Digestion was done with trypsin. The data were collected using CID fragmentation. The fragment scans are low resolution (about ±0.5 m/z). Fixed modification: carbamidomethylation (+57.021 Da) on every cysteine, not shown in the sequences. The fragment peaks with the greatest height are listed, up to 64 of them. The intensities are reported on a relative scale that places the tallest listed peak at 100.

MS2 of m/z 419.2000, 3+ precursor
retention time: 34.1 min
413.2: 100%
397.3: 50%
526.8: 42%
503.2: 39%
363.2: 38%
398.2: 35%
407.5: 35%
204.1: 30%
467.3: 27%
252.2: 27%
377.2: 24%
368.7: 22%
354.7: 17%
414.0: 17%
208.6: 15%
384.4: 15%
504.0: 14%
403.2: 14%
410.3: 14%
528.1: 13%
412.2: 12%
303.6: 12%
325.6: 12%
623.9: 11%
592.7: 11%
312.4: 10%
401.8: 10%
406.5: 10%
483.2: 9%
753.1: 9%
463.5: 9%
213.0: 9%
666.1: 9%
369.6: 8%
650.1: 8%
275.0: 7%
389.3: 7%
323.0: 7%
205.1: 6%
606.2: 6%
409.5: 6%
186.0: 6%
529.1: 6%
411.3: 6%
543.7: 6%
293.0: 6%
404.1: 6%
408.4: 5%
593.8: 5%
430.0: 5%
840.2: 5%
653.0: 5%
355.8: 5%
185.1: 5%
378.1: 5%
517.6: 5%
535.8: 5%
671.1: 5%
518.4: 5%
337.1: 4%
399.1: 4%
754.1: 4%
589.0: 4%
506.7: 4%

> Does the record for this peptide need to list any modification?
No modification to report.

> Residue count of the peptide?
11 residues.

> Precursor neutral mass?
With 1.00728 as the proton mass, (m/z − 1.00728) × 3 = 1254.578 Da.

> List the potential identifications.
ANHPWFSPDGK
P(correct): 99%

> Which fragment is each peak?
204.1 (y2), 208.6 (y4^2), 503.2 (y5), 252.2 (y5^2), 325.6 (y6^2), 467.3 (y8^2), 535.8 (y9^2), 592.7 (y10^2), 606.2 (b5), 303.6 (b5^2), 377.2 (b6^2), 526.8 (b9^2), 403.2 (b4-17), 413.2 (precursor-18^3), 504.0 (y5 13C)